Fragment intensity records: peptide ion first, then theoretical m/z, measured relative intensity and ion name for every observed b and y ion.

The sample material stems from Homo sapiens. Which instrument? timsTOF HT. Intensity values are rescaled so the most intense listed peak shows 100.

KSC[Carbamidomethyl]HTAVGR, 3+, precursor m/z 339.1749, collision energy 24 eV
320.680	100	y6^2
331.209	95	y3
402.246	75	y4
444.211	59	y8^2
503.294	66	y5
513.224	34	b4
640.353	82	y6

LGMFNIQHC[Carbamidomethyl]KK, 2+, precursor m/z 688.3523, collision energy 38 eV
275.208	80	y2
302.153	100	b3
572.297	68	y4
700.356	56	y5
813.440	37	y6
927.483	77	y7
941.466	37	b8
1074.551	65	y8
1262.613	52	y10

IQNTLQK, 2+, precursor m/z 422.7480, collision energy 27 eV
388.255	34	y3
457.241	37	b4
489.303	39	y4
603.346	99	y5
731.405	100	y6

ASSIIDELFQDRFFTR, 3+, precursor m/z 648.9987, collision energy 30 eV
246.108	23	b3
276.167	29	y2
359.193	14	b4
421.219	18	y6^2
472.277	17	b5
485.249	25	y7^2
558.783	25	y8^2
570.303	29	y4
587.304	11	b6
615.325	36	y9^2
679.846	27	y10^2
726.405	13	y5
737.360	88	y11^2
793.902	100	y12^2
850.444	55	y13^2
893.960	29	y14^2
937.476	21	y15^2

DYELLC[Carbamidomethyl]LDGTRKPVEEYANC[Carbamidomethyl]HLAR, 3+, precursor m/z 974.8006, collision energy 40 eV
279.098	60	b2
359.240	36	y3
408.140	100	b3
496.299	83	y4
521.224	61	b4
634.308	97	b5
656.330	61	y5
770.373	56	y6
794.339	38	b6
841.410	69	y7
871.941	79	y14^2
895.443	84	b15^2
922.465	46	y15^2
950.976	97	y16^2
959.964	40	b16^2
1004.473	52	y8
1008.489	62	y17^2
1065.031	84	y18^2
1077.015	54	b18^2
1145.047	70	y19^2
1201.589	39	y20^2
1258.131	54	y21^2
1322.652	40	y22^2
1336.620	34	b11

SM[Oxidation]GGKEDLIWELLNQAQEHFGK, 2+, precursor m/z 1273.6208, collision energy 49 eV
349.118	45	b4
351.203	40	y3
477.213	46	b5
488.262	64	y4
606.255	45	b6
617.304	57	y5
721.282	67	b7
745.363	35	y6
816.400	35	y7
834.366	100	b8
944.458	38	y8
947.450	79	b9
1058.501	57	y9
1133.530	45	b10
1171.585	26	y10
1262.572	30	b11
1284.670	50	y11
1375.656	16	b12
1413.712	25	y12
1488.740	18	b13
1599.791	58	y13

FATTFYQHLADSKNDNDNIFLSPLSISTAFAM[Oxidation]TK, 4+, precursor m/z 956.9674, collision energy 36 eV
248.160	96	y2
555.274	74	b9^2
613.301	46	y5
641.839	100	y12^2
684.339	67	y6
685.355	57	y13^2
691.822	63	b12^2
872.418	81	y8
985.502	49	y9
996.457	36	b8
1041.961	55	b18^2
1072.534	30	y10
1098.503	97	b19^2
1109.542	27	b9
1228.579	47	b21^2
1272.095	43	b22^2

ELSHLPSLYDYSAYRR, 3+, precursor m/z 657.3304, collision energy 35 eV
408.212	49	y6^2
439.243	23	b8^2
465.725	48	y7^2
467.225	60	b4
547.257	67	y8^2
565.320	28	y4
580.309	86	b5
603.799	66	y9^2
647.315	32	y10^2
695.841	81	y11^2
752.383	100	y12^2
764.394	32	b7
815.416	24	y6
820.386	25	b14^2
820.913	49	y13^2
864.429	61	y14^2
877.478	29	b8
898.436	63	b15^2
1390.675	66	y11